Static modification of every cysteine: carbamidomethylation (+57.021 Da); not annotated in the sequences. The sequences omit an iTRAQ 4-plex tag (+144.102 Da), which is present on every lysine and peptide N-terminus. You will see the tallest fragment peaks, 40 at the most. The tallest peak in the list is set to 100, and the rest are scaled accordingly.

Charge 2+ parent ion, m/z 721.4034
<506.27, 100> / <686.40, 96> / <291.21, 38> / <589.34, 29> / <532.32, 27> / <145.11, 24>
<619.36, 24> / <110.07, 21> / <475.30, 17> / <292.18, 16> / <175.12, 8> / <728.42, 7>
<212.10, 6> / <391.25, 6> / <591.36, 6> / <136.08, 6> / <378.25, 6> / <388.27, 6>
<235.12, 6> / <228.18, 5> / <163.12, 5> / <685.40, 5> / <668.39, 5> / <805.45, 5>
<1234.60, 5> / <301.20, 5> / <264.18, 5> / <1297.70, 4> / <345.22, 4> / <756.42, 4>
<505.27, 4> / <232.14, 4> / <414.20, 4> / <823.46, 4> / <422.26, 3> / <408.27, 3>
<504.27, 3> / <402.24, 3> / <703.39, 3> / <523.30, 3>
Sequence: FVDLHPGGPSK, high
Calculated monoisotopic mass: 1440.7969 Da | Precursor error: -3.2 ppm | Matched intensity: 84% | Cleavages seen: 10 of 10 | Protein: Sulfite oxidase, mitochondrial (Suox, Q8R086) | Residues: 115-125 | Observed mass: 1440.792 Da
Fragment matches: b3 at 506.27 | y6 at 686.40 | y1 at 291.21 | y5 at 589.34 | y4 at 532.32 | tag ion at 145.11 | b4 at 619.36 | Imm-H at 110.07 | y3 at 475.30 | b1 at 292.18 | a5 at 728.42 | int(PGG) at 212.10 | b2 at 391.25 | a4 at 591.36 | y2 at 378.25 | int(HP) at 235.12 | y6-18 at 668.39 | y7-18 at 805.45 | a1 at 264.18 | b5 at 756.42 | y7 at 823.46

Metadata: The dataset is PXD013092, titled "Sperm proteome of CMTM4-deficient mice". The sample under study is from Mus musculus. Sample details: material: sperm; itraq mix: Cmtm4 knockout and wild type. Digested with trypsin. Run on Q Exactive.